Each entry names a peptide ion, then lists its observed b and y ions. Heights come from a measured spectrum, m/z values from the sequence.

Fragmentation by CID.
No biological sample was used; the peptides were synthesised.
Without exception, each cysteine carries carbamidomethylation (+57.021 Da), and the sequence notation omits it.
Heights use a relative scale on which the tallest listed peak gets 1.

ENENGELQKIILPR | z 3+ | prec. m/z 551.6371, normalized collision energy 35
175.119:0.020 = y1
244.093:0.030 = b2
249.674:0.030 = y4^2
272.172:0.100 = y2
306.216:0.020 = y5^2
370.263:0.200 = y6^2
373.135:0.010 = b3
385.256:0.550 = y3
434.292:0.110 = y7^2
487.178:0.020 = b4
490.834:0.230 = y8^2
498.340:1.000 = y4
521.744:0.020 = b9^2
555.356:0.090 = y9^2
578.286:0.030 = b10^2
583.866:0.330 = y10^2
611.424:0.150 = y5
634.828:0.020 = b11^2
640.888:0.240 = y11^2
673.242:0.020 = b6
691.370:0.020 = b12^2
705.409:0.250 = y12^2
739.519:0.020 = y6
762.431:0.030 = y13^2

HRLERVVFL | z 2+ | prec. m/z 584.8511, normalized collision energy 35
268.651:0.071 = b4^2
279.170:0.357 = y2
294.167:0.232 = b2
317.208:0.036 = y5^2
346.701:0.482 = b5^2
396.235:0.250 = b6^2
407.251:0.107 = b3
438.271:0.089 = y7^2
445.770:0.482 = b7^2
477.307:0.018 = y4
516.322:0.286 = y8^2
519.304:0.911 = b8^2
536.294:0.500 = b4
633.408:0.500 = y5
692.395:0.054 = b5
762.451:0.196 = y6
875.535:1.000 = y7
890.532:0.036 = b7
1031.636:0.036 = y8
1037.600:0.036 = b8

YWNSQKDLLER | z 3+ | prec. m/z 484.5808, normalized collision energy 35
175.119:0.035 = y1
265.668:0.012 = y4^2
304.162:0.058 = y2
323.182:0.047 = y5^2
350.150:0.244 = b2
387.229:0.081 = y6^2
417.246:0.174 = y3
451.259:0.058 = y7^2
461.706:0.058 = b7^2
464.193:0.035 = b3
494.775:0.116 = y8^2
518.248:0.047 = b8^2
530.330:0.081 = y4
551.225:0.012 = b4
551.796:1.000 = y9^2
574.790:0.023 = b9^2
644.836:0.326 = y10^2
645.357:0.430 = y5
679.283:0.023 = b5
773.452:0.023 = y6
922.405:0.023 = b7

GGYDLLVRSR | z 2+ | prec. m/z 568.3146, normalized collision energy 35
175.119:0.040 = y1
262.151:0.060 = y2
278.114:0.020 = b3
315.706:0.030 = y5^2
372.248:1.000 = y6^2
393.140:0.070 = b4
418.252:0.030 = y3
429.761:0.080 = y7^2
506.225:0.060 = b5
511.293:0.050 = y8^2
517.320:0.070 = y4
539.804:0.010 = y9^2
619.309:0.060 = b6
630.405:0.060 = y5
718.377:0.030 = b7
743.489:0.020 = y6
858.516:0.010 = y7
874.478:0.070 = b8
961.510:0.070 = b9

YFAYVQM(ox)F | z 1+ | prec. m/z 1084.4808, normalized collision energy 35
311.139:0.020 = b2
313.122:0.080 = y2
382.176:0.100 = b3
441.180:0.460 = y3
540.249:0.270 = y4
545.239:0.120 = b4
644.308:0.210 = b5
703.312:0.390 = y5
772.366:0.510 = b6
774.349:0.340 = y6
919.402:1.000 = b7
921.417:0.020 = y7

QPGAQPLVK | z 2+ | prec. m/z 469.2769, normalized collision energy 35
147.113:0.250 = y1
246.181:0.090 = y2
292.692:0.020 = y5^2
354.177:0.080 = b4
356.721:0.310 = y7^2
359.265:0.010 = y3
405.248:0.020 = y8^2
456.318:1.000 = y4
584.377:0.460 = y5
712.435:0.160 = y7
791.441:0.010 = b8

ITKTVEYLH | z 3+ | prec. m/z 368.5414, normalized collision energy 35
156.077:0.030 = y1
215.139:0.030 = b2
272.179:0.020 = b5^2
336.700:0.020 = b6^2
432.224:0.060 = y3
445.243:0.260 = y7^2
495.766:1.000 = y8^2
561.267:0.030 = y4
761.383:0.040 = y6

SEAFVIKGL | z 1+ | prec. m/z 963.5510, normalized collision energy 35
288.119:0.080 = b3
317.218:0.160 = y3
430.302:0.180 = y4
435.187:0.130 = b4
529.371:0.070 = y5
534.256:0.540 = b5
647.340:0.520 = b6
676.439:0.060 = y6
747.476:0.190 = y7
775.435:0.120 = b7
832.456:1.000 = b8